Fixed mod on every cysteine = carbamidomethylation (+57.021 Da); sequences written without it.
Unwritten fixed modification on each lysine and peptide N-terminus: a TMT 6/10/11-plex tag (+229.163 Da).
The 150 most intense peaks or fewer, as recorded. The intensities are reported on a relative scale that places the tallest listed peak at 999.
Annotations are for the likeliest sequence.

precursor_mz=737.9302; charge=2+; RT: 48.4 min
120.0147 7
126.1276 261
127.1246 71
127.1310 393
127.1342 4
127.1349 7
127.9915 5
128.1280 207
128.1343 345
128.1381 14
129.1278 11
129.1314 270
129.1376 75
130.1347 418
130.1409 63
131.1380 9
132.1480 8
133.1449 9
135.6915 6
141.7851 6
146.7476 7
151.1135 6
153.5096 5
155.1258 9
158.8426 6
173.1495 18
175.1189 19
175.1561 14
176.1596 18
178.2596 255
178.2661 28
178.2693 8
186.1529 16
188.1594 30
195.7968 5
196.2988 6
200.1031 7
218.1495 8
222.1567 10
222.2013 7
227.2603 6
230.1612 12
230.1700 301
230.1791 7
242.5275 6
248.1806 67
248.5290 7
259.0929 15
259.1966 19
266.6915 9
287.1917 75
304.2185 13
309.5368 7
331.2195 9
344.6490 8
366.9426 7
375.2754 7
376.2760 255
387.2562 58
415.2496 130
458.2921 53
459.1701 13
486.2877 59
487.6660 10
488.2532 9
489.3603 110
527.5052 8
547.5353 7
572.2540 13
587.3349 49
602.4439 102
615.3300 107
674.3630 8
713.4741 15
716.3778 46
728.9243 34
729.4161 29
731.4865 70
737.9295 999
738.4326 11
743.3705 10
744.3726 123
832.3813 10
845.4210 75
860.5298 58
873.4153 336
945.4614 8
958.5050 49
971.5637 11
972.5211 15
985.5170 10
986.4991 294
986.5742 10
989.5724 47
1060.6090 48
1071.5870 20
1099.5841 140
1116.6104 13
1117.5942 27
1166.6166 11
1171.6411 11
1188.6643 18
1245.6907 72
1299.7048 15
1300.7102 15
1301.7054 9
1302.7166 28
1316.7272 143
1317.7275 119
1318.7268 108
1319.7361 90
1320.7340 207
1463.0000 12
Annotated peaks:
* 376.2760 = y1 +K
* 489.3603 = y2 +I
* 602.4439 = y3 +L
* 731.4865 = y4 +E
* 860.5298 = y5 +E
* 989.5724 = y6 +E
* 1060.6090 = y7 +A
* 1188.6643 = y8 +Q
* 287.1917 = b1 +G
* 415.2496 = b2 +Q
* 486.2877 = b3 +A
* 615.3300 = b4 +E
* 744.3726 = b5 +E
* 873.4153 = b6 +E
* 986.4991 = b7 +L
* 1099.5841 = b8 +I
* 713.4741 = y4-H2O
* 971.5637 = y6-H2O
* 1171.6411 = y8-NH3
* 259.1966 = a1
* 387.2562 = a2
* 458.2921 = a3
* 587.3349 = a4
* 716.3778 = a5
* 845.4210 = a6
* 958.5050 = a7
* 1071.5870 = a8
* 728.9243 = precursor-H2O++
* 729.4161 = precursor-NH3++
* 737.9295 = precursor++
* 200.1031 = internal QA
* 259.0929 = internal EE
* 459.1701 = internal AEEE
* 230.1700 = cleaved tag
* 126.1276 = reporter
* 127.1246 = reporter
* 127.1310 = reporter
* 127.1342 = reporter
* 127.1349 = reporter
* 128.1280 = reporter
* 128.1343 = reporter
* 128.1381 = reporter
* 129.1278 = reporter
* 129.1314 = reporter
* 129.1376 = reporter
* 130.1347 = reporter
* 130.1409 = reporter
* 131.1380 = reporter
* 738.4326 = precursor++ isotope
Match: GQAEEELIK
Match confidence: near certain, 99%
Calculated monoisotopic mass: 1473.8445 Da
Intensity explained: 78%
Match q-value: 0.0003
Neutral mass: 1473.846 Da

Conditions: Species of origin: Cricetulus griseus. Conditions of this sample: tmt channels: CHO-K1-IgG cells, CHL-YN-IgG cells, lung tissue (triplicates); fraction: 23. Digestion protease: trypsin. Data were collected with HCD fragmentation on Orbitrap Fusion Lumos.